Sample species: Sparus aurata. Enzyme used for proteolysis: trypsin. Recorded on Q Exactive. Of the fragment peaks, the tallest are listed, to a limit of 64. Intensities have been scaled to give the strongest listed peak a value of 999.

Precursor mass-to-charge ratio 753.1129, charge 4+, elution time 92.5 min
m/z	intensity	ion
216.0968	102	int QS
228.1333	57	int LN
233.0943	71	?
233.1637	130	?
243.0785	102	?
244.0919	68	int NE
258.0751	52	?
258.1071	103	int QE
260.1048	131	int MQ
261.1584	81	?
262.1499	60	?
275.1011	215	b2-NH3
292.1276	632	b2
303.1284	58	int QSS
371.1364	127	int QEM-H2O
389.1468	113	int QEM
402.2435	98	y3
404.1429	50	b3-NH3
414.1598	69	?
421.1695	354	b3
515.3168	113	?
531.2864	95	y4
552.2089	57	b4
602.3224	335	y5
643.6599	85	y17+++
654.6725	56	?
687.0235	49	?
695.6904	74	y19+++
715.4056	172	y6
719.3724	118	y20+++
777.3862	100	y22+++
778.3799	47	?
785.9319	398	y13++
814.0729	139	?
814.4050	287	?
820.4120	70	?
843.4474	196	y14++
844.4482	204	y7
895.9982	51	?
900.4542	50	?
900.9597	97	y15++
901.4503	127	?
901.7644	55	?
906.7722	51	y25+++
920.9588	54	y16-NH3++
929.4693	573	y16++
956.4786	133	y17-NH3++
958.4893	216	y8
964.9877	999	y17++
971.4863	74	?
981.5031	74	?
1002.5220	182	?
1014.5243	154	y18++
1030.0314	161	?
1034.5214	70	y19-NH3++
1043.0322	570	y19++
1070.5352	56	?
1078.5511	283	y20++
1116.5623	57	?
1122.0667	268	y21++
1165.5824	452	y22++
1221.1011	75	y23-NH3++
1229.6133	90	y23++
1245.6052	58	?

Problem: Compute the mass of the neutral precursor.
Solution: In daltons, 3008.422, from (m/z − 1.00728) × 4.

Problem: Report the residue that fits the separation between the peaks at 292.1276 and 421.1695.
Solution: Spacing 129.0419 -> glutamate (E), residue mass 129.0426.

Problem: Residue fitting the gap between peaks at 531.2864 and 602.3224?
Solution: The gap is 71.0360, which matches alanine (A), residue mass 71.0371.

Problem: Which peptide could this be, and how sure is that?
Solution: {"YQEMQSSAGVAGDDLRNTKNEIAELNR": 0.99}

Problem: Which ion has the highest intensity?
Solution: The peak at m/z 964.9877 comes from y17++, that is, the last 17 residues (AGDDLRNTKNEIAELNR), charge 2+.

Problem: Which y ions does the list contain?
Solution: y3, y4, y5, y6, y7, y8, y13, y14, y15, y16, y17, y18, y19, y20, y21, y22, y23 and y25.